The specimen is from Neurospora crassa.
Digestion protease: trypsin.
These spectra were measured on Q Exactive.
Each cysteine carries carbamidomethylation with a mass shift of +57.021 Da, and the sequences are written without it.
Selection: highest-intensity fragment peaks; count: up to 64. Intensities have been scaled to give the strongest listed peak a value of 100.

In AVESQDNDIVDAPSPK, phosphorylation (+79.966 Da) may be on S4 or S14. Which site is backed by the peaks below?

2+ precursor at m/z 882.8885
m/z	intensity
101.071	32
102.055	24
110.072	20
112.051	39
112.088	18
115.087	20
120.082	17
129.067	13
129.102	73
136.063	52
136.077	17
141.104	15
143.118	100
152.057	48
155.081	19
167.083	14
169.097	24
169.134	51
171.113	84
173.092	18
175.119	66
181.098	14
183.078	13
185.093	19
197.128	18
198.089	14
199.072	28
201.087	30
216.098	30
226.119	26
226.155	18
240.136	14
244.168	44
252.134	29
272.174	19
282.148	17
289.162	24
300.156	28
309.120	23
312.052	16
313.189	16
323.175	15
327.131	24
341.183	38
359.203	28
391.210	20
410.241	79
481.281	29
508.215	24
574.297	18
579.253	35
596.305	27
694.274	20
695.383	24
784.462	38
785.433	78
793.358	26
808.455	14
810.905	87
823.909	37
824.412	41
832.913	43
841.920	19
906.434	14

Answer: S14 (AVESQDNDIVDAPS[Phospho]PK). Evidence: y4 at 508.215, y5 at 579.253 and y7 at 793.358. Fits S14. Does not fit S4.

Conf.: 99%
Explained peaks: [(244.168, "y2 +PK"), (508.215, "y4 +PS[Phospho]"), (579.253, "y5 +A"), (694.274, "y6 +D"), (793.358, "y7 +V"), (906.434, "y8 +I"), (171.113, "b2 +AV"), (300.156, "b3 +E"), (129.102, "y1-H2O"), (226.155, "y2-H2O"), (313.189, "y3-H3PO4"), (410.241, "y4-H3PO4"), (481.281, "y5-H3PO4"), (596.305, "y6-H3PO4"), (695.383, "y7-H3PO4"), (808.455, "y8-H3PO4"), (282.148, "b3-H2O"), (143.118, "a2"), (101.071, "Imm-Q"), (102.055, "Imm-E")]